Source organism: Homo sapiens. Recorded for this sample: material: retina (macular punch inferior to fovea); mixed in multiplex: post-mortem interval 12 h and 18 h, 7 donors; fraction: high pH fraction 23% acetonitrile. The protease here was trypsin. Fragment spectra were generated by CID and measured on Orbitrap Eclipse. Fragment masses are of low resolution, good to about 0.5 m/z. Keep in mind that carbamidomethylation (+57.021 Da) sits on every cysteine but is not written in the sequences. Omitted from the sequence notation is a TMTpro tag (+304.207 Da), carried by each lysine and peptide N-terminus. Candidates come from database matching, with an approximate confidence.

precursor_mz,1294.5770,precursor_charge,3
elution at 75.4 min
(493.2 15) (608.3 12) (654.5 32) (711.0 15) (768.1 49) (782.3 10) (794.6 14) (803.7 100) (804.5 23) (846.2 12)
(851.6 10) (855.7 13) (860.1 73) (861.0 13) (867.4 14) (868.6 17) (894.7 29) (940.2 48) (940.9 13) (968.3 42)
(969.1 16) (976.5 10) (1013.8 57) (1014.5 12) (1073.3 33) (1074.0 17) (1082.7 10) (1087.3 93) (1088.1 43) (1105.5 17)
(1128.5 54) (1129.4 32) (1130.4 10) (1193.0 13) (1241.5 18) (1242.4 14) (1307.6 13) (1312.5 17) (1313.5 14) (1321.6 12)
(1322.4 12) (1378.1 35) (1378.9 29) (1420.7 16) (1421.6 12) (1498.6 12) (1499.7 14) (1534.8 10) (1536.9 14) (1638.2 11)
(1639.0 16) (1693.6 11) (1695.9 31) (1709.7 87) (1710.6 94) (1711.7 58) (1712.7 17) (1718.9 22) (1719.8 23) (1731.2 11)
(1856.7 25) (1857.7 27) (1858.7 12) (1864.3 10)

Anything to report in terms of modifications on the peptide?
No modifications to list.

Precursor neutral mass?
3880.709 Da, which is the difference m/z − 1.00728 multiplied by 3.

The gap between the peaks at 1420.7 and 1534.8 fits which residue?
That is a gap of 114.1, so it matches asparagine (N) (residue mass 114.0).

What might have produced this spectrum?
  QTFTGHESDINAICFFPNGEAICTGSDDASCR | high

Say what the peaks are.
y4: 493.2
y5: 608.3
y8: 867.4
y9: 968.3
y10: 1128.5
y11: 1241.5
y12: 1312.5
y14: 1498.6
y16: 1709.7
y16(2+): 855.7
y17: 1856.7
y19(2+): 1082.7
b4: 782.3
b6: 976.5
b7: 1105.5
b9: 1307.6
b9(2+): 654.5
b10: 1420.7
b10(2+): 711.0
b11: 1534.8
b11(2+): 768.1
b12(2+): 803.7
b13: 1718.9
b13(2+): 860.1
b14(2+): 940.2
b15(2+): 1013.8
b16(2+): 1087.3
b18(2+): 1193.0
b21(2+): 1321.6
b22(2+): 1378.1
b25(2+): 1536.9
b27(2+): 1638.2
b29(2+): 1731.2
y9 13C: 969.1
y10 13C: 1129.4
y11 13C: 1242.4
y12 13C: 1313.5
b10 13C: 1421.6
y16 13C: 1710.6
b13 13C: 1719.8
y17 13C: 1857.7

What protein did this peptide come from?
Guanine nucleotide-binding protein G(I)/G(S)/G(T) subunit beta-3 (GNB3, P16520), residues 220 to 251.

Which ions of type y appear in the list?
y4, y5, y8, y9, y10, y11, y12, y14, y16, y17 and y19.

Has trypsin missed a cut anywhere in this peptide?
None present.